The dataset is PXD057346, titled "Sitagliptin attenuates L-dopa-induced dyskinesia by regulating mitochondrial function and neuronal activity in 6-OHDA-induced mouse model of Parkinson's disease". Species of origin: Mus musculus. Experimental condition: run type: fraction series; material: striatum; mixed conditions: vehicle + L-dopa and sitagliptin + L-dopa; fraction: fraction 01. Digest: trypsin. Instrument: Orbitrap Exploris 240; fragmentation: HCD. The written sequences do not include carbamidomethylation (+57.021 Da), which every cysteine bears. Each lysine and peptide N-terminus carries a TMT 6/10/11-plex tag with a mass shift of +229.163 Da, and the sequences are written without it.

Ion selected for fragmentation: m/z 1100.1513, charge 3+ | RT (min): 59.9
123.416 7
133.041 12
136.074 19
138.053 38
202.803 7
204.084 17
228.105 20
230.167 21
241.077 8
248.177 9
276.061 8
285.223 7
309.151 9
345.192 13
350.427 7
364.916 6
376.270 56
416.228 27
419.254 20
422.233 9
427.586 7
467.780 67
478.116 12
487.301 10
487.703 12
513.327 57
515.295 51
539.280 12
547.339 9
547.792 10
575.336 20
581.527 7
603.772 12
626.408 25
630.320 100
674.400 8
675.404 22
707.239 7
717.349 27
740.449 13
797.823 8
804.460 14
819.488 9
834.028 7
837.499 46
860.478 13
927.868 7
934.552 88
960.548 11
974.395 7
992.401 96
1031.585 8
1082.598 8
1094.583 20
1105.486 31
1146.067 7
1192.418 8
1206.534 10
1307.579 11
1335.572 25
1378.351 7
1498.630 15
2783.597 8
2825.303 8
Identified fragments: immonium C(cam) = 133.041; immonium Y = 136.074; tag ion = 230.167; internal CD = 276.061; internal PPN = 309.151; b1 = 345.192; y1 = 376.270; b2 = 416.228; y5++ = 419.254; internal PPNL = 422.233; y6++ = 467.780; internal N[Deamidated]SCD = 478.116; a3 = 487.301; y2 = 513.327; b3 = 515.295; y7-NH3++ = 539.280; y7++ = 547.792; y3 = 626.408; b4 = 630.320; b5 = 717.349; y4 = 740.449; y5 = 837.499; y6 = 934.552; b7-H2O = 974.395; b7 = 992.401; y7 = 1094.583; b8 = 1105.486; b9 = 1206.534; a10 = 1307.579; b10 = 1335.572; b11 = 1498.630
First choice: DAVN[Deamidated]SCDITEYCTGDSGQCPPNLHK picked at isotope +1 - 0.90
Bonds covered: 17 of 24
Observed mass: 3297.432 Da (M+1 peak)
Order taken from the database: C6-D7, C12-Q18